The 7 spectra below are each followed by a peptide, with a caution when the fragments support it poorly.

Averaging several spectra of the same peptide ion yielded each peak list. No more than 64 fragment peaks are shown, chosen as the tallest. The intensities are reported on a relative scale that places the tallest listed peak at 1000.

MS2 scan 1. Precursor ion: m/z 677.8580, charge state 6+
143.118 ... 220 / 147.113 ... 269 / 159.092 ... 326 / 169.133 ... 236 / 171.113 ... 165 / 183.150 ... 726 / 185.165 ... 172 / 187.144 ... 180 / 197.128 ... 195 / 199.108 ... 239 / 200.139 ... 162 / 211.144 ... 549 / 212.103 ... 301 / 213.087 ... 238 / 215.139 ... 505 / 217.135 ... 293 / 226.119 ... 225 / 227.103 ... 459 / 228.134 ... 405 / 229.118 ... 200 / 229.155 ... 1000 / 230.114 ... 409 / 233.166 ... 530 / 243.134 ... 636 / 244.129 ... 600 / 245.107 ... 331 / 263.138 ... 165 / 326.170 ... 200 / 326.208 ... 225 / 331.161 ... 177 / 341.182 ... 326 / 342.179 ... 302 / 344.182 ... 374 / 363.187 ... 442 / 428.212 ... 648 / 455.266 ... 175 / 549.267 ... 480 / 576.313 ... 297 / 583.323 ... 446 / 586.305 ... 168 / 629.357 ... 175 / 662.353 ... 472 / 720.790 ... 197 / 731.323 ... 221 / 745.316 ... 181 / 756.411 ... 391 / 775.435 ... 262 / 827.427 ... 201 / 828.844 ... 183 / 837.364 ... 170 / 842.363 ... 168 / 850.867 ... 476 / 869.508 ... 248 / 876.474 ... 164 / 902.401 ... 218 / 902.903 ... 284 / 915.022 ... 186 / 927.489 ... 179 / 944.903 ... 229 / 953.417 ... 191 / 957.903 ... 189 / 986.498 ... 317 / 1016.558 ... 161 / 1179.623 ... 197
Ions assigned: 147.113 (y1) | 756.411 (y7) | 869.508 (y8) | 1016.558 (y9) | 1179.623 (y10) | 583.323 (y15^3+) | 171.113 (b2) | 986.498 (b10) | 428.212 (b9-18^2+) | 143.118 (a2)
Putative peptide: GLM(+15.99)AKPDGSIIETPITANFREGLN(+0.98)VLQYFISTHGARK
Probability correct: 0.30
Other possibilities: GLM(+15.99)AKPDGSIIETPITAN(+0.98)FREGLNVLQYFISTHGARK (prob. 0.30)

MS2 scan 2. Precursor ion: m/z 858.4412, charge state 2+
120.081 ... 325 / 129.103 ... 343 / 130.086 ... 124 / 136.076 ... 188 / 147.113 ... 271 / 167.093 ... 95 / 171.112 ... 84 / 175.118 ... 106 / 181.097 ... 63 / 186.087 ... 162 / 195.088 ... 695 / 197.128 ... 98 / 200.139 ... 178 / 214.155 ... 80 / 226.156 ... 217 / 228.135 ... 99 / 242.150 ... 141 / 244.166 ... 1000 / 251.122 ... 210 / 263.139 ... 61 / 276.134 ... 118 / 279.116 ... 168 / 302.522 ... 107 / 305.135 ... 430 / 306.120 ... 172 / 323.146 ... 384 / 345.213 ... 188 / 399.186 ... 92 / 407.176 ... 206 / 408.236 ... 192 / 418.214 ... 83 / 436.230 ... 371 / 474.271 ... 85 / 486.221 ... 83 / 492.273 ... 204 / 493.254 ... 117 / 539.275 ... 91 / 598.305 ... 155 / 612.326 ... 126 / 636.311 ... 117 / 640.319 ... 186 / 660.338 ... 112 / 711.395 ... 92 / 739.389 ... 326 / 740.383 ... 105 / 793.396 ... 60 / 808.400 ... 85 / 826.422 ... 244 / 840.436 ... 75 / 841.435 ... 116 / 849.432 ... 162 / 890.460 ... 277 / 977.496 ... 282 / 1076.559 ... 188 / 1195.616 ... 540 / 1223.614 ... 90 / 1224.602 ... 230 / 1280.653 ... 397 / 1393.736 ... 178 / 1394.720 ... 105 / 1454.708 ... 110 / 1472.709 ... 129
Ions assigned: 147.113 (y1) | 244.166 (y2) | 345.213 (y3) | 890.460 (y8) | 977.496 (y9) | 1076.559 (y10) | 612.326 (y11^2+) | 1280.653 (y12) | 1393.736 (y13) | 195.088 (b2) | 323.146 (b3) | 436.230 (b4) | 493.254 (b5) | 640.319 (b6) | 739.389 (b7) | 826.422 (b8) | 1224.602 (b12) | 1472.709 (b14) | 129.103 (y1-18) | 130.086 (y1-17) | 226.156 (y2-18) | 474.271 (y4-18) | 305.135 (b3-18) | 306.120 (b3-17) | 808.400 (b8-18) | 539.275 (b11-18^2+) | 1454.708 (b14-18) | 167.093 (a2) | 408.236 (a4) | 711.395 (a7) | 849.432 (prec-18^2+) | 171.112 (int. IG) | 186.087 (int. GQ) | 214.155 (int. QI-28) | 242.150 (int. QI) | 399.186 (int. PTAE) | 120.081 (immonium F) | 740.383 (b7 iso1) | 1394.720 (y13 iso1)
Putative peptide: HGQIGFVSPTAEFTPK
Probability correct: 0.99
Theoretical neutral mass: 1714.8679 Da; Protein match: UPF0194 membrane protein YbhG (ybhG, P75777); Protein positions: 274-289; Stretches of unproven order: H1-G2, P9-E12

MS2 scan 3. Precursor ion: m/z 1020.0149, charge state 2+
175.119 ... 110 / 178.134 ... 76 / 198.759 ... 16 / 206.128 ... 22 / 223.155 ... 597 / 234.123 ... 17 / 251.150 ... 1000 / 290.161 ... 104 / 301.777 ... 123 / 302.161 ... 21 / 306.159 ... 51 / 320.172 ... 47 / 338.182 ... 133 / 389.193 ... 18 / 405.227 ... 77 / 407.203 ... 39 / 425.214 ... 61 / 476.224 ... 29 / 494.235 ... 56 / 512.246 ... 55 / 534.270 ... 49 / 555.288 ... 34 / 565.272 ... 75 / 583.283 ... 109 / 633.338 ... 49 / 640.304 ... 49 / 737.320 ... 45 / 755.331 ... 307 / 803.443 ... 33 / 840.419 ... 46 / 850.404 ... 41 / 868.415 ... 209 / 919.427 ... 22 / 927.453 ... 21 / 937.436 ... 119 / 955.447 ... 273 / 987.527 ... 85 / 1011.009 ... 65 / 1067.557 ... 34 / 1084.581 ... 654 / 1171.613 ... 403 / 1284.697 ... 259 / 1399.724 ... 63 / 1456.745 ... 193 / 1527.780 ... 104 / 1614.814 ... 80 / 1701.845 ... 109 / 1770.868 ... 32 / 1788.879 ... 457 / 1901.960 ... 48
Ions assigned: 175.119 (y1) | 306.159 (y2) | 405.227 (y3) | 534.270 (y4) | 633.338 (y5) | 803.443 (y7) | 987.527 (y9) | 1084.581 (y10) | 1171.613 (y11) | 1284.697 (y12) | 1399.724 (y13) | 1456.745 (y14) | 1527.780 (y15) | 1614.814 (y16) | 1701.845 (y17) | 1788.879 (y18) | 1901.960 (y19) | 251.150 (b2) | 338.182 (b3) | 425.214 (b4) | 512.246 (b5) | 583.283 (b6) | 640.304 (b7) | 755.331 (b8) | 868.415 (b9) | 955.447 (b10) | 1067.557 (y10-17) | 1770.868 (y18-18) | 320.172 (b3-18) | 407.203 (b4-18) | 494.235 (b5-18) | 565.272 (b6-18) | 737.320 (b8-18) | 850.404 (b9-18) | 937.436 (b10-18) | 223.155 (a2) | 555.288 (a6) | 840.419 (a9) | 927.453 (a10) | 1011.009 (prec-18^2+)
Putative peptide: HLSSSAGDISPPSGIVEVMR
Probability correct: 0.99
Theoretical neutral mass: 2038.0153 Da; Protein match: Serine/threonine transporter SstT (sstT, P0AGE4); Protein positions: 111-130; Stretches of unproven order: P12-S13, G14-I15

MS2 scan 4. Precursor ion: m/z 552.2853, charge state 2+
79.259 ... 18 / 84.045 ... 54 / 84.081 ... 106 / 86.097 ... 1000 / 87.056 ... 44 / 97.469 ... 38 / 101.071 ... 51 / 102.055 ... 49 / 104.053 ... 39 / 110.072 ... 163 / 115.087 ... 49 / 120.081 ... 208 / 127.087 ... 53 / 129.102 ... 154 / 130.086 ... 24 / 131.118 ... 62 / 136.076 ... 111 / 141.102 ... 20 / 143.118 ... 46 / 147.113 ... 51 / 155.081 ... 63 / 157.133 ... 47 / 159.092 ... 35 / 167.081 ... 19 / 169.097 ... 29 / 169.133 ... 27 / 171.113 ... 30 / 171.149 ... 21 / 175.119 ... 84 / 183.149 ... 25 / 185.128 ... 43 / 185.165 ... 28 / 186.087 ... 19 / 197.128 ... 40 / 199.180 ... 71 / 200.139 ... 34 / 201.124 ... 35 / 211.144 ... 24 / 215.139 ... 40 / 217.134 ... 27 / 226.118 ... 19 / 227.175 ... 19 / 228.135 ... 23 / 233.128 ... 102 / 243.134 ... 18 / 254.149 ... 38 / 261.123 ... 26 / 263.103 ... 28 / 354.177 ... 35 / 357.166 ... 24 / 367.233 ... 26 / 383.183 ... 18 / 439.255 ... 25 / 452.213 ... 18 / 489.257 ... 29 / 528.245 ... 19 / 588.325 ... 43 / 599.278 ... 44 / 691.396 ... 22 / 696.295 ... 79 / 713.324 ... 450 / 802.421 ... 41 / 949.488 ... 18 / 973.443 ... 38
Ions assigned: 175.119 (y1) | 489.257 (y3) | 588.325 (y4) | 802.421 (y6) | 949.488 (y7) | 155.081 (b2) | 127.087 (a2) | 84.045 (immonium Q-17) | 101.071 (immonium Q) | 120.081 (immonium F) | 159.092 (immonium W)
Putative peptide: GPFN(+0.98)VVWQR
Probability correct: 0.90
Theoretical neutral mass: 1102.5560 Da; Protein match: Outer membrane protein assembly factor BamC (bamC, P0A903); Protein positions: 246-254; Stretches of unproven order: G1-P2, N4-V5, W7-Q8

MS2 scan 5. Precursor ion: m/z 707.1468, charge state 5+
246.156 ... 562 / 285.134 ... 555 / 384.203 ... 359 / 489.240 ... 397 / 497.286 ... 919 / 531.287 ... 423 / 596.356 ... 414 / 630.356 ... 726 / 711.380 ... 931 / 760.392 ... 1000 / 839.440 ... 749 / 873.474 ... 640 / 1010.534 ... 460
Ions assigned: 489.240 (y5) | 760.392 (y8) | 873.474 (y9) | 1010.534 (y10) | 285.134 (b2) | 384.203 (b3) | 497.286 (b4) | 596.356 (b5) | 711.380 (b6) | 839.440 (b8)
Putative peptide: HFVLVDAGFNDLMRPAMYGSYHHISALAADGR
Probability correct: 0.90
Theoretical neutral mass: 3530.6976 Da; Protein match: Diaminopimelate decarboxylase (lysA, P00861); Protein positions: 294-325; Stretches of unproven order: H1-F2, A7-G8, F9-H22, S25-L27, A28-R32

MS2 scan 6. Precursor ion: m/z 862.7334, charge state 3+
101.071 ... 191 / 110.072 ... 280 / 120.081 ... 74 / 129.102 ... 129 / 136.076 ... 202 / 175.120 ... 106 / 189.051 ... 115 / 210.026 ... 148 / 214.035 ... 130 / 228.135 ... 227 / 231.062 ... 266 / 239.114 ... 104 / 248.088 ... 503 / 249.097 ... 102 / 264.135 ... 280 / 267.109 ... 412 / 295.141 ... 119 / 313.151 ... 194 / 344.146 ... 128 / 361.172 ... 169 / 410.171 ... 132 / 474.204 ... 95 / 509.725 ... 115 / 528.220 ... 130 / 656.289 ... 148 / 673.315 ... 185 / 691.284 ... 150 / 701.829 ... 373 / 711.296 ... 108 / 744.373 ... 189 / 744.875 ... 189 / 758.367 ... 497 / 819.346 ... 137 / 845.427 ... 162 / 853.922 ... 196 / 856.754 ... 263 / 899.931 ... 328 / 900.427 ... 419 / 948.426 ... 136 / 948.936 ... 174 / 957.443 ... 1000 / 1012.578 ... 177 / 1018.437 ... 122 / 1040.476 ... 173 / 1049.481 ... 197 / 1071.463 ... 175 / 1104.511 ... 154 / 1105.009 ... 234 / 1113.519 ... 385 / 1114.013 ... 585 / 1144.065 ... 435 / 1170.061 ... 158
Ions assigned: 248.088 (y2) | 361.172 (y3) | 673.315 (y6) | 1071.463 (y10) | 267.109 (b2) | 528.220 (b4) | 691.284 (b5) | 819.346 (b6) | 410.171 (b6^2+) | 474.204 (b7^2+) | 1018.437 (b8) | 509.725 (b8^2+) | 701.829 (b11^2+) | 758.367 (b12^2+) | 899.931 (b15^2+) | 957.443 (b16^2+) | 1049.481 (b18^2+) | 1113.519 (b19^2+) | 1170.061 (b20^2+) | 231.062 (y2-17) | 344.146 (y3-17) | 656.289 (y6-17) | 249.097 (b2-18) | 948.936 (b16-17^2+) | 1040.476 (b18-18^2+) | 1104.511 (b19-18^2+) | 1105.009 (b19-17^2+) | 239.114 (a2) | 228.135 (int. LN) | 295.141 (int. PSQ-18) | 313.151 (int. PSQ) | 101.071 (immonium Q) | 110.072 (immonium H) | 120.081 (immonium F) | 136.076 (immonium Y) | 900.427 (b15^2+ iso1) | 1114.013 (b19^2+ iso1)
Putative peptide: HEFNYQQAVERLPGEDPSQLND
Probability correct: 0.99
Theoretical neutral mass: 2585.1783 Da; Stretches of unproven order: H1-E2, F3-N4, V9-R11, P13-E15, P17-S18, N21-D22

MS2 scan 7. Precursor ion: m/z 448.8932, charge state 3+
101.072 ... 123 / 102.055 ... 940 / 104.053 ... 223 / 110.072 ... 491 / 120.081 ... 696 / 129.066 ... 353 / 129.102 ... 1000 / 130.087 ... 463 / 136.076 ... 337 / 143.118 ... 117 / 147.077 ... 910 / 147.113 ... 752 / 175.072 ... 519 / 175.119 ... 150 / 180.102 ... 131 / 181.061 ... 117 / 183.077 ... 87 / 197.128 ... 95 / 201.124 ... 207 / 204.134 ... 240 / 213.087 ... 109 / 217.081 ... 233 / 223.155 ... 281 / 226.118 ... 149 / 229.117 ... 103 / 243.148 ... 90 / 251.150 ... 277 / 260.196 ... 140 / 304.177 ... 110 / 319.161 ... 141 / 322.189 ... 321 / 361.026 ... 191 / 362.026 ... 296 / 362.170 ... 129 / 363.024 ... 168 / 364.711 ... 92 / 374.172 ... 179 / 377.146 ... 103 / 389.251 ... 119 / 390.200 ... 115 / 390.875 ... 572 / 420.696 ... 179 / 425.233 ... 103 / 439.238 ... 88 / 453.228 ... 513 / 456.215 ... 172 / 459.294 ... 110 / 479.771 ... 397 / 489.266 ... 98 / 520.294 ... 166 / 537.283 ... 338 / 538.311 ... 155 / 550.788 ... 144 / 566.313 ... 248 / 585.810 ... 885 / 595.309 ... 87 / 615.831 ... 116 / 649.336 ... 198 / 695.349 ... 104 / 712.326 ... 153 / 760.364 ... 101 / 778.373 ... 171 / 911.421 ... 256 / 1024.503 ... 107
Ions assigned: 147.113 (y1) | 251.150 (b2) | 322.189 (b3) | 453.228 (b4) | 566.313 (b5) | 695.349 (b6) | 129.102 (y1-18) | 130.087 (y1-17) | 304.177 (b3-18) | 223.155 (a2) | 425.233 (a4) | 538.311 (a5) | 374.172 (int. MLE) | 102.055 (immonium E) | 104.053 (immonium M) | 110.072 (immonium H)
Putative peptide: HIAMLEEMN(+0.98)KK
Probability correct: 0.95
Theoretical neutral mass: 1343.6577 Da; Protein match: sn-glycerol-3-phosphate-binding periplasmic protein UgpB (ugpB, P0AG80); Protein positions: 233-243; Stretches of unproven order: H1-I2, E7-K10

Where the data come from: The origin of the sample is Escherichia coli. MS/MS fragmentation: HCD.